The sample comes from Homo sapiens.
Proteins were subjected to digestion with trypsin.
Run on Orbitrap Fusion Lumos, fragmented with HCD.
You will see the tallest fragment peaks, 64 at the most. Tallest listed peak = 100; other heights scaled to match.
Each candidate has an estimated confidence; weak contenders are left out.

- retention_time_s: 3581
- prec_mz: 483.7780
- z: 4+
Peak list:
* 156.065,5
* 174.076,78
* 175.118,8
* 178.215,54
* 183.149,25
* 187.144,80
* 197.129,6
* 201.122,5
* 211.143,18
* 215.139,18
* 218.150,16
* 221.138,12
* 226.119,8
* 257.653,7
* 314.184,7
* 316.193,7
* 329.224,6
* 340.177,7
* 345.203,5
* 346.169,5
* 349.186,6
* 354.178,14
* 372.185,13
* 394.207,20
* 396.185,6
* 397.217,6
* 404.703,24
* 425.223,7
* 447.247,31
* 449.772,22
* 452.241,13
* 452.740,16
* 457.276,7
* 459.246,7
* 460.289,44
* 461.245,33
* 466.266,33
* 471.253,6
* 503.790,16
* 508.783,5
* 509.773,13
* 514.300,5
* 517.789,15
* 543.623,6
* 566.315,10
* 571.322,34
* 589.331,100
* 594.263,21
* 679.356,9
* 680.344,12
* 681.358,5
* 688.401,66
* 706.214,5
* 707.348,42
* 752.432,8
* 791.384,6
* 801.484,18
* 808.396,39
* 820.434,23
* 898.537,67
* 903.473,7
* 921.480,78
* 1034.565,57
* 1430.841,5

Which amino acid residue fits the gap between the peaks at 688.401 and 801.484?
Taking the difference yields 113.083, in agreement with leucine or isoleucine (L/I), residue mass 113.084.

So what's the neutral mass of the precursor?
The calculation (m/z − 1.00728) × 4 returns 1931.083 Da.

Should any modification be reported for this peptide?
Yes, namely a diglycine remnant of ubiquitin on K14.

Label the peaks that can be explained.
- y2 +AK, 218.150
- y3 +K(+114.04), 460.289
- y4 +E, 589.331
- y5 +V, 688.401
- y6 +L, 801.484
- y7 +P, 898.537
- y7^2+, 449.772
- b2 +TL, 215.139
- b6, 680.344
- b7 +Q, 808.396
- b7^2+, 404.703
- b8 +L, 921.480
- b8^2+, 461.245
- b9 +I, 1034.565
- b9^2+, 517.789
- b10^2+ +P, 566.315
- y2-17, 201.122
- y4-18, 571.322
- b2-18, 197.129
- b7-17^2+, 396.185
- b8-18, 903.473
- b8-18^2+, 452.241
- b9-18^2+, 508.783
- a2, 187.144
- int IP-28, 183.149
- int IP, 211.143
- int K(+114.04)A, 314.184
- int EK(+114.04)-18, 354.178
- int EK(+114.04), 372.185
- int PLVEK(+114.04)A, 752.432

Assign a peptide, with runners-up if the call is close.
TLAEHQQLIPLVEK(+114.04)AK - 99%

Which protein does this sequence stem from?
Ubiquitin carboxyl-terminal hydrolase isozyme L5 (UCHL5, Q9Y5K5), residues 302 to 317.

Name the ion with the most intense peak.
Ion y4 is the peak at m/z 589.331: the last 4 residues (EKAK), charge 1+.